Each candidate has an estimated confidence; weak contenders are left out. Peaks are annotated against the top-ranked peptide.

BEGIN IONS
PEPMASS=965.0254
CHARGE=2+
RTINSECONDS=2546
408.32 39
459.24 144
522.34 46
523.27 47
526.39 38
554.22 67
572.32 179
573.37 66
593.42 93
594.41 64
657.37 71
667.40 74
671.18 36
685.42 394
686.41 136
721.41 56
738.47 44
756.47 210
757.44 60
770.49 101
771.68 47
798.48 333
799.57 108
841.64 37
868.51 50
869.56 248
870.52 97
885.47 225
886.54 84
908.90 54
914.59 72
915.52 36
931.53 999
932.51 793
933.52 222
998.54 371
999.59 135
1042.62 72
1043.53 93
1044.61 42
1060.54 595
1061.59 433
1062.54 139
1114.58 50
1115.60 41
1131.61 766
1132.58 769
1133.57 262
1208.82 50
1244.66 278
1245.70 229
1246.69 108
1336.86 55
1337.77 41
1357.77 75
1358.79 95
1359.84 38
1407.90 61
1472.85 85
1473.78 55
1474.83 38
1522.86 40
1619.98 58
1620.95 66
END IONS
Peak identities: 408.32 (y4) | 522.34 (y5) | 593.42 (y6) | 721.41 (y7) | 931.53 (y9) | 1060.54 (y10) | 1131.61 (y11) | 1244.66 (y12) | 1357.77 (y13) | 1472.85 (y14) | 1619.98 (y15) | 572.32 (b5) | 685.42 (b6) | 798.48 (b7) | 869.56 (b8) | 998.54 (b9) | 1208.82 (b11) | 1336.86 (b12) | 1407.90 (b13) | 914.59 (y9-NH3) | 1042.62 (y10-H2O) | 1043.53 (y10-NH3) | 1114.58 (y11-NH3) | 554.22 (b5-H2O) | 667.40 (b6-H2O) | 657.37 (a6) | 770.49 (a7) | 841.64 (a8) | 573.37 (b5 isotope) | 686.41 (b6 isotope) | 799.57 (b7 isotope) | 870.52 (b8 isotope) | 915.52 (y9-NH3 isotope) | 999.59 (b9 isotope) | 1044.61 (y10-NH3 isotope) | 1061.59 (y10 isotope) | 1115.60 (y11-NH3 isotope) | 1245.70 (y12 isotope) | 1337.77 (b12 isotope) | 1473.78 (y14 isotope) | 1620.95 (y15 isotope)
Candidate: LPVFDLIAEPLQANGFGK (0.99)
Matched intensity: 66% | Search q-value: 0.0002 | Neutral mass: 1928.036 Da

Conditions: Material from Mycobacterium tuberculosis variant bovis BCG was analysed. The proteomes of membrane vesicles (extracellular vesicles) from Mycobacterium bovis BCG were compared between two culture conditions: static culture in Sauton's medium, used for vaccine production, and planktonic culture in Mueller-Hinton II broth. Two samples came from each condition. The sample: strain: BCG; material: membrane vesicles; extract: SDS-PAGE in-gel tryptic digest. Digestion enzyme: trypsin. Source instrument: LTQ Orbitrap Velos Pro. Fragment masses are of low resolution, good to about 0.5 m/z.